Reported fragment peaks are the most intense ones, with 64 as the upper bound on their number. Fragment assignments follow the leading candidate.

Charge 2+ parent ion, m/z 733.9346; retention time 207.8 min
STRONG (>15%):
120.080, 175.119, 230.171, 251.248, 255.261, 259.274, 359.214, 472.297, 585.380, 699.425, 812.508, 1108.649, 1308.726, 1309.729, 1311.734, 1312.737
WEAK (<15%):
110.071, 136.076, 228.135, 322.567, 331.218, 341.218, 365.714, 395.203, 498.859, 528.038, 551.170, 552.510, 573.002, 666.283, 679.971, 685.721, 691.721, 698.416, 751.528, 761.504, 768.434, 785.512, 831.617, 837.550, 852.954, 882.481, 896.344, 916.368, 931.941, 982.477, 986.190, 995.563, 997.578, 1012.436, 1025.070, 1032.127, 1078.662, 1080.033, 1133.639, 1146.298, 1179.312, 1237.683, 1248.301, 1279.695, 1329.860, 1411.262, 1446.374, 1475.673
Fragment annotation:
| m/z | ion |
|---|---|
| 175.119 | y1 +R |
| 395.203 | y3 +YG |
| 768.434 | y6 +IIF |
| 882.481 | y7 +N |
| 995.563 | y8 +L |
| 1108.649 | y9 +L |
| 359.214 | b1 +[TMT6plex]-E |
| 472.297 | b2 +L |
| 585.380 | b3 +L |
| 699.425 | b4 +N |
| 812.508 | b5 +I |
| 331.218 | a1 |
| 341.218 | internal LLN |
| 120.080 | imm. F |
| 136.076 | imm. Y |
| 230.171 | whole tag |
Proposed peptide: [TMT6plex]-ELLNIIFYGR
Match confidence: 99%
PTMs: a TMT 6/10/11-plex tag on the N-terminus
Chemical formula: C67[13C]4H112N15[15N]O17
Error: +3.4 ppm
Cleavages seen: 7 of 9
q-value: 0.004
Protein: Uncharacterized protein (AM593_02236, A0A3L5TRE2)
Organism: Mytilus galloprovincialis
Observed mass: 1465.855 Da
Residues whose order the peaks leave open: I6-F7, Y8-G9

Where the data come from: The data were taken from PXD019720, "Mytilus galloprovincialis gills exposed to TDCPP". The material is from Mytilus galloprovincialis. Sample conditions: run type: fraction series; material: gills; mixed conditions: control, solvent control (acetone) and TDCPP 10 µg/L at 7 and 28 days; extract: high pH reversed-phase peptide fraction; fraction: fraction 8. Proteins were proteolysed with trypsin. These spectra were measured on LTQ Orbitrap Elite.